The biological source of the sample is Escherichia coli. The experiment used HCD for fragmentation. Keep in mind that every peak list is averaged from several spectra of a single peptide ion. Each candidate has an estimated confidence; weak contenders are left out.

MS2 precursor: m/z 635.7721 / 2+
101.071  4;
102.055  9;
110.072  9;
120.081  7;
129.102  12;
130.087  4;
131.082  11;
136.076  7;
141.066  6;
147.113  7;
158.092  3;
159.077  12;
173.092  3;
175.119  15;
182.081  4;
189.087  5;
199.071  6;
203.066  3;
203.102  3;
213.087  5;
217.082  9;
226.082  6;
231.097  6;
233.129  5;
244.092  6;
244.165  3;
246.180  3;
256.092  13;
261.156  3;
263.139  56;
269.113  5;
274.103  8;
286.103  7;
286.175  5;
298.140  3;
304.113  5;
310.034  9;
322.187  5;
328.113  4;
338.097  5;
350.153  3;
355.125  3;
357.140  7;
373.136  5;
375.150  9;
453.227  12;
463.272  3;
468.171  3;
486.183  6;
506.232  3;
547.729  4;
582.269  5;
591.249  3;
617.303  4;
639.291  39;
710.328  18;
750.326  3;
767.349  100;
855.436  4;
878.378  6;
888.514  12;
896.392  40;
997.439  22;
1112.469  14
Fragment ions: {"175.119": "y1", "322.187": "y2", "453.227": "y3", "582.269": "y4", "639.291": "y5", "710.328": "y6", "767.349": "y7", "896.392": "y8", "997.439": "y9", "1112.469": "y10", "159.077": "b2", "274.103": "b3", "375.150": "b4", "158.092": "y1-NH3", "750.326": "y7-NH3", "878.378": "y8-H2O", "547.729": "y10-H2O(2+)", "591.249": "y11-H2O(2+)", "141.066": "b2-H2O", "256.092": "b3-H2O", "357.140": "b4-H2O", "486.183": "b5-H2O", "131.082": "a2", "189.087": "int DT-CO", "199.071": "int DT-H2O", "203.066": "int SD", "203.102": "int TE-CO", "213.087": "int TE-H2O", "217.082": "int DT", "231.097": "int TE", "286.103": "int SDT-H2O", "304.113": "int SDT", "102.055": "imm(E)", "120.081": "imm(F)"}
Suggested sequence: ASDTEGAGEMFR
ID confidence: 99%
Modifications: none
Chemical formula: C51H79N15O21S
Calculated monoisotopic mass: 1269.5296 Da
Explained intensity: 68%
Protein: Asparagine--tRNA ligase (asnS, P0A8M0)
Taxon: Escherichia coli
Residues whose order the peaks leave open: A1-S2